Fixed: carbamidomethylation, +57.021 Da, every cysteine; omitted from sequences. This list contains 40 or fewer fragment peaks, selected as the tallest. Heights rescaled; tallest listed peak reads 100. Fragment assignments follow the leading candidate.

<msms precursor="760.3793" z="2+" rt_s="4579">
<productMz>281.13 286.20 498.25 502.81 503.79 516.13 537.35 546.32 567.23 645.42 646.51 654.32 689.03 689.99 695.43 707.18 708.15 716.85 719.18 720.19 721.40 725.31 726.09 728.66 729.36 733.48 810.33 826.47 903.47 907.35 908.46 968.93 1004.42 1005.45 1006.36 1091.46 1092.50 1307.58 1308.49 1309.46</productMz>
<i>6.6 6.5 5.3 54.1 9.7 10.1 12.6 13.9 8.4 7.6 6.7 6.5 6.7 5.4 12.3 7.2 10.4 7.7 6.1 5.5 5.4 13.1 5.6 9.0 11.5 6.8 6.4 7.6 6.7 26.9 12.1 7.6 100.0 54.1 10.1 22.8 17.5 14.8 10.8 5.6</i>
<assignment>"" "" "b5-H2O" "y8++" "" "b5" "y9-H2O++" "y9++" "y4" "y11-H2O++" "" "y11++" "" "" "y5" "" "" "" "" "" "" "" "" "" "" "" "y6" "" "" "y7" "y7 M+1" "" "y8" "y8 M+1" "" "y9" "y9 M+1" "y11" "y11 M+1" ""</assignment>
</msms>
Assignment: VISESPPDQWEAR[Label:13C(6)]
Probability: 99%
Alternatives: nothing close
Chemical formula: C60[13C]6H100N18O23; Calculated monoisotopic mass: 1518.7410 Da; Intensity explained: 70%; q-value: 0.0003; From protein: Stalled ribosome sensor GCN1 (GCN1, Q92616); Protein positions: 1222-1234

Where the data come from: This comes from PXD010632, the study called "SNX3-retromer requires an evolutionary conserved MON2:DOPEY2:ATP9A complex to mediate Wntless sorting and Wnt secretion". The analysed material came from Homo sapiens. Sample details: strain: RPE-1; material: cell lysate; extract: GFP nanotrap immunoprecipitation; silac channels: GFP (light), GFP-SNX3 (medium), GFP-SNX12 (heavy). The digesting enzyme was trypsin. Spectra from LTQ Orbitrap Velos, fragmentation method CID. Fragments were measured at unit resolution, so match them within 0.5 m/z.